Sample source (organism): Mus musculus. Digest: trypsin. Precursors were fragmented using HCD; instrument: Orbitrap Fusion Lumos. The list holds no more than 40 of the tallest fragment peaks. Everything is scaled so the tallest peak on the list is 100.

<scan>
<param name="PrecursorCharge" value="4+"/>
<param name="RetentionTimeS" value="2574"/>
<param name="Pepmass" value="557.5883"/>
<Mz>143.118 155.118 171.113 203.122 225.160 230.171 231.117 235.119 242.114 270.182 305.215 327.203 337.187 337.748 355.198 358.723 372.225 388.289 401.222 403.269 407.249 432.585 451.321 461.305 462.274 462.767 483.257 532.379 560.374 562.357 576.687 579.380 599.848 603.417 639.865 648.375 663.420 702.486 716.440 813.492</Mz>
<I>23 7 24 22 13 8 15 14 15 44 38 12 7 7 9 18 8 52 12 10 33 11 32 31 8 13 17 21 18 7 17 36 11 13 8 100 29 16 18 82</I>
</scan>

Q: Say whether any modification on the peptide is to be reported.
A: Reportable modification: yes; a TMTpro tag on K6 and a TMTpro tag on K15.

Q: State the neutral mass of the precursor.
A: 2226.324 Da = 4 × (m/z − 1.00728).

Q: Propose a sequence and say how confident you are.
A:
* GLVMVK[TMTpro]PGSIQPHQK[TMTpro] - almost certain

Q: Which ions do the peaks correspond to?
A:
y9 2+: 648.375
y4: 813.492
b3: 270.182
intact tag: 305.215
y2: 579.380
y4 2+: 407.249
y1: 451.321
int(MVK[TMTpro]): 663.420
b2: 171.113
a2: 143.118
int(VM-CO): 203.122
int(VK[TMTpro]): 532.379
y3 2+: 358.723
y3: 716.440
y10 3+: 576.687
int(PGSIQ): 483.257
int(PGS): 242.114
int(VM): 231.117
int(PH): 235.119
y5-NH3 2+: 462.767
b4: 401.222
y8 2+: 599.848
y9 3+: 432.585
int(PGSI): 355.198
y9-NH3 2+: 639.865
y2-NH3: 562.357

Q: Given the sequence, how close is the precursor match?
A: The theoretical m/z is 557.5865, which gives an error of +3.3 ppm.